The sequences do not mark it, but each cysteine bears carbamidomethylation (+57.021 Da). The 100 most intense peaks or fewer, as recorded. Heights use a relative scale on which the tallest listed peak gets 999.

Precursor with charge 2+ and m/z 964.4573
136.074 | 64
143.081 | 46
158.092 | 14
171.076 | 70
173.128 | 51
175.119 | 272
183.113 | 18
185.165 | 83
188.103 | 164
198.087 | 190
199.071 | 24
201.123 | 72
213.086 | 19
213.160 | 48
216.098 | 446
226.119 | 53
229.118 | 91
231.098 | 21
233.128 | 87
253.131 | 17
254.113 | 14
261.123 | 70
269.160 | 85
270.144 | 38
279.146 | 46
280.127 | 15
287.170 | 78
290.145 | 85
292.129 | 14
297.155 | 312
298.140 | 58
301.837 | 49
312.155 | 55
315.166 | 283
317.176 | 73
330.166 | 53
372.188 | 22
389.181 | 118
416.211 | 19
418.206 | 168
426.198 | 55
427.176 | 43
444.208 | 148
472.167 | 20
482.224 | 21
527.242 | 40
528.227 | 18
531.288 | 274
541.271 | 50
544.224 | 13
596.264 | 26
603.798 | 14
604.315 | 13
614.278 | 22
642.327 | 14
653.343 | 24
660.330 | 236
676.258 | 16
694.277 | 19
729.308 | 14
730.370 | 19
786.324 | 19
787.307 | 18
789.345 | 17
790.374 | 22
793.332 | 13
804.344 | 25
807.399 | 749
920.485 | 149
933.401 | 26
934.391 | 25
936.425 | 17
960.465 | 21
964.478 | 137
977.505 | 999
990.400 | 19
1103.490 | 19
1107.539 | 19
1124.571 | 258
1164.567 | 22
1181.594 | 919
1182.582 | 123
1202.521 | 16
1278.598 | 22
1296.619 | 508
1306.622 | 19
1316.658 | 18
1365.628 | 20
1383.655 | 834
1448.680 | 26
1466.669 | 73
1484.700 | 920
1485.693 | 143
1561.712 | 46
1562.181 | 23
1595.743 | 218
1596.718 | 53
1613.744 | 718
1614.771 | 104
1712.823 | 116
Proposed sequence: NTVETSDGFGIFELQDR
Probability correct: 0.99
Competing matches: none found
Modifications: none; Elemental formula: C83H126N22O31; Calculated monoisotopic mass: 1926.8959 Da; Matched intensity: 83%; Cleavages seen: 15 of 16; Protein: Uncharacterized protein (SMACR_00696, A0A8S9A0R1); Residues whose order the peaks leave open: N1-T2
Matched peaks: 977.505: y8, 1484.700: y13, 1181.594: y10, 1383.655: y12, 807.399: y6, 1613.744: y14, 1296.619: y11, 216.098: b2, 297.155: b3-H2O, 315.166: b3, 531.288: y4, 175.119: y1, 1124.571: y9, 660.330: y5, 1595.743: y14-H2O, 198.087: b2-H2O, 418.206: y3, 188.103: a2, 920.485: y7, 444.208: b4, 1485.693: y13+i, 1712.823: y15, 229.118: int(VE), 290.145: y2, 287.170: a3, 201.123: int(TV), 298.140: b3-NH3, 426.198: b4-H2O, 312.155: int(TVE-H2O), 1596.718: y14-NH3, 330.166: int(TVE), 173.128: int(TV-CO), 527.242: b5-H2O, 933.401: b9-H2O, 199.071: b2-NH3, 1164.567: y10-NH3, 614.278: b6-H2O, 790.374: y6-NH3, 231.098: int(ET), 786.324: b8-H2O, 1107.539: y9-NH3, 1103.490: b11-H2O, 416.211: a4, 213.086: int(ET-H2O), 528.227: b5-NH3, 787.307: b8-NH3, 183.113: int(TV-H2O), 729.308: b7-H2O, 158.092: y1-NH3

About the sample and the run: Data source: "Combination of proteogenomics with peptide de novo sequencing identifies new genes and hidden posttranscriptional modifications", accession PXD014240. Source organism: Sordaria macrospora. Mycelium ground in liquid nitrogen, buffer extraction, ethanol precipitation, trypsin or GluC digestion; fractionated peptides on Ultimate 3000 nanoLC with Q Exactive HF, or unfractionated on Orbitrap Fusion Lumos for label-free quantification and PRM; PEAKS searches. Recorded for this sample: strain: R19027 (wild type); genotype: wild type; genome: PRJNA391581; material: mycelium; time: 7 days; medium: BMM liquid medium; method: trypsin digestion, pH 8. Proteolysis: trypsin.